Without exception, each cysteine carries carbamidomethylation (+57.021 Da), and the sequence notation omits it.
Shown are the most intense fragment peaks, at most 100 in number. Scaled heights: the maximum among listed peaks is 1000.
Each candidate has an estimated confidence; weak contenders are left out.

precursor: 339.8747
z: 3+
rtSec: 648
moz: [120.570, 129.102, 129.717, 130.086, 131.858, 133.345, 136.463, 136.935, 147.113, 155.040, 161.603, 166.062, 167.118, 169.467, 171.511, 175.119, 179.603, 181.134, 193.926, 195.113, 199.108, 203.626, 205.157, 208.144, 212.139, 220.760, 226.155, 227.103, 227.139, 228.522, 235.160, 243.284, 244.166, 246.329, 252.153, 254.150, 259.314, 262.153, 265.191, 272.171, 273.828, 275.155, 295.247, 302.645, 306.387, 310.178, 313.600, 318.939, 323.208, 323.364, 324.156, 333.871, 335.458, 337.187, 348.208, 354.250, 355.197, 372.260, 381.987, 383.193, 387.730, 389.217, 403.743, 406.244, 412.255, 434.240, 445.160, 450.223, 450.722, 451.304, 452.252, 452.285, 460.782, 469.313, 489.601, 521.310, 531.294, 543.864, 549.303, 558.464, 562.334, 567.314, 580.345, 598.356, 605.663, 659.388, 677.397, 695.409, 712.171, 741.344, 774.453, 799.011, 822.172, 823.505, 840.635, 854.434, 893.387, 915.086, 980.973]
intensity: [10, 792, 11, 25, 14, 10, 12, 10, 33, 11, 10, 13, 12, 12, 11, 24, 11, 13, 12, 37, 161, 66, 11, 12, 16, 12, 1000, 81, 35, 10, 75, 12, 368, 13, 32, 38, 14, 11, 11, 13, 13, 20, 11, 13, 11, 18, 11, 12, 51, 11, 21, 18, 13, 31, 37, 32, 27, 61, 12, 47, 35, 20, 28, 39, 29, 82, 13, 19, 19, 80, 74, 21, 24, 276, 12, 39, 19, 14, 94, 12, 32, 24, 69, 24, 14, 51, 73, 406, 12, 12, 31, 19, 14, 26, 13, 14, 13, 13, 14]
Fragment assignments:
147.113  y1
244.166  y2
372.260  y3
469.313  y4
235.160  y4(2+)
598.356  y5
695.409  y6
348.208  y6(2+)
823.505  y7
412.255  y7(2+)
460.782  y8(2+)
195.113  b2
323.208  b3
549.303  b5
275.155  b5(2+)
774.453  b7
387.730  b7(2+)
129.102  y1-H2O
130.086  y1-NH3
226.155  y2-H2O
227.139  y2-NH3
354.250  y3-H2O
451.304  y4-H2O
452.285  y4-NH3
580.345  y5-H2O
677.397  y6-H2O
403.743  y7-NH3(2+)
531.294  b5-H2O
167.118  a2
521.310  a5
333.871  precursor-H2O(3+)
324.156  internal PEP
337.187  internal KPE-H2O
355.197  internal KPE
452.252  internal PKPE
Leading candidate: PPKPEPKPK, 99%
Modified residues: none
Chemical formula: C48H80N12O12
Calculated monoisotopic mass: 1016.6019 Da
Share of listed intensity explained: 75%

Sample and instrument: Derived from Homo sapiens. Sample details: clinical group: histologically normal; time: fetal; material: ovary; extract: basic reversed-phase peptide fractionation; method: basic reversed-phase fractionation, LTQ Orbitrap Elite; fraction: 09. Tandem mass spectra were obtained by HCD.